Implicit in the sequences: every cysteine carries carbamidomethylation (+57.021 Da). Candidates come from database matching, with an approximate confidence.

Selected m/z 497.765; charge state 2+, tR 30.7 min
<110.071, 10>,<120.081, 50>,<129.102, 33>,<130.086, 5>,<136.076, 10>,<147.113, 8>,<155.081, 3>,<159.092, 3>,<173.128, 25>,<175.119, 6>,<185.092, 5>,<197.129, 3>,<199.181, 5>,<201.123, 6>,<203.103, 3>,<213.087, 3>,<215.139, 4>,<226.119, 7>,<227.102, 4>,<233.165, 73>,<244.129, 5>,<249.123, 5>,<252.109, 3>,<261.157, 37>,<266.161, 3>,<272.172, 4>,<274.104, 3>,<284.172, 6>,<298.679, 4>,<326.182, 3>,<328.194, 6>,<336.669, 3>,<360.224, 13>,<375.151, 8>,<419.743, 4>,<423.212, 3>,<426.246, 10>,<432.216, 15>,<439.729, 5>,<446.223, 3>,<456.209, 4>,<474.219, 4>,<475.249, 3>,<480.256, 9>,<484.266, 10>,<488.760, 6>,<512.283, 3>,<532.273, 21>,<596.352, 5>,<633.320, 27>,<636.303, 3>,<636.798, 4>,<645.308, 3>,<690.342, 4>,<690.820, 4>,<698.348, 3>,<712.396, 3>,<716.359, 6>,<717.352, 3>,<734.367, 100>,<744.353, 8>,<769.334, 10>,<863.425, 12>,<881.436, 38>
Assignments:
147.113,y1+
360.224,y3+
475.249,y4+
532.273,y5+
633.320,y6+
881.436,y8+
261.157,b2+
734.367,b7+
129.102,y1-H2O+
130.086,y1-NH3+
244.129,y2-NH3+
863.425,y8-H2O+
432.216,y8-H2O++
716.359,b7-H2O+
233.165,a2+
488.760,precursor-H2O++
185.092,int. TT-H2O
203.103,int. TT
249.123,int. FT
274.104,int. TGD
375.151,int. TTGD
120.081,imm. F
Potential peptides:
- IFTTGDVNK (confident)
Mods: none
Formula: C44H71N11O15
Matched intensity: 68%
Cleavages seen: 8 of 8
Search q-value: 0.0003
Protein match: Mitochondrial adenyl nucleotide antiporter SLC25A24 (Slc25a24, Q8BMD8)
Residues: 63-71
Organism: Mus musculus
Residues whose order the peaks leave open: none

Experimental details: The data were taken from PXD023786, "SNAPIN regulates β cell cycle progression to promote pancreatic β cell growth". The sample was sourced from Mus musculus. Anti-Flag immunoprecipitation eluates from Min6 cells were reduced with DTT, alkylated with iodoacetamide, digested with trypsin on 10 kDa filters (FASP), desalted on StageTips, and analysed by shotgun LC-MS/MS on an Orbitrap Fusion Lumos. Protein cleavage by trypsin. Setup: Orbitrap Fusion Lumos, HCD.